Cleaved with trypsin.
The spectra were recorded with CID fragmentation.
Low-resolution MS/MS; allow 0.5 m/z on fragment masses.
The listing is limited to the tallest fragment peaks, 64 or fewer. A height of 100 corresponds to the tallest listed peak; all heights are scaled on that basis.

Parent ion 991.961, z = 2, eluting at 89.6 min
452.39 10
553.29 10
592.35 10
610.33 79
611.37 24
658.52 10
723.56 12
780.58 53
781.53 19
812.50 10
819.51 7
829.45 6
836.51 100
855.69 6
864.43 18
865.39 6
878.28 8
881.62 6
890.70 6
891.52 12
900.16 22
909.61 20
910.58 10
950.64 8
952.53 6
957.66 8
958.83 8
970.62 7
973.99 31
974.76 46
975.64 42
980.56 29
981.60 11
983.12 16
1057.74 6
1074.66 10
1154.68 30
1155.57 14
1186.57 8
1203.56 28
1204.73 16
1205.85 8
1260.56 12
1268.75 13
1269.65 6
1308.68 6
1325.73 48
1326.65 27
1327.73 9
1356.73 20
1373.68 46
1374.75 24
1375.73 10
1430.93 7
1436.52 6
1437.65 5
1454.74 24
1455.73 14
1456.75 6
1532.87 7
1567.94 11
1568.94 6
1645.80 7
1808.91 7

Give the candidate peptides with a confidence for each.
LAAC[+57.0215]LEGNC[+71.0371]AEGLGTNYR (0.90)

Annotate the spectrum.
452.39 y3
553.29 y4
592.35 y5-H2O
610.33 y5
611.37 y5 M+1
658.52 b6
723.56 y6
780.58 y7
781.53 y7 M+1
812.50 b8-NH3
829.45 b8
855.69 y15-H2O²⁺
864.43 y15²⁺
900.16 y16²⁺
909.61 y8
910.58 y8 M+1
980.56 y9
981.60 y9 M+1
983.12 prec-H2O²⁺
1057.74 b10-NH3
1074.66 b10
1154.68 y10
1155.57 y10 M+1
1186.57 b11-NH3
1203.56 b11
1204.73 b11 M+1
1260.56 b12
1268.75 y11
1269.65 y11 M+1
1308.68 y12-NH3
1325.73 y12
1326.65 y12 M+1
1356.73 b13-NH3
1373.68 b13
1374.75 b13 M+1
1430.93 b14
1454.74 y13
1455.73 y13 M+1
1567.94 y14
1568.94 y14 M+1
1645.80 b16
1808.91 b17

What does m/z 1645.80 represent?
That peak, m/z 1645.80, is b16: the first 16 residues (LAACLEGNCAEGLGTN), charge 1+.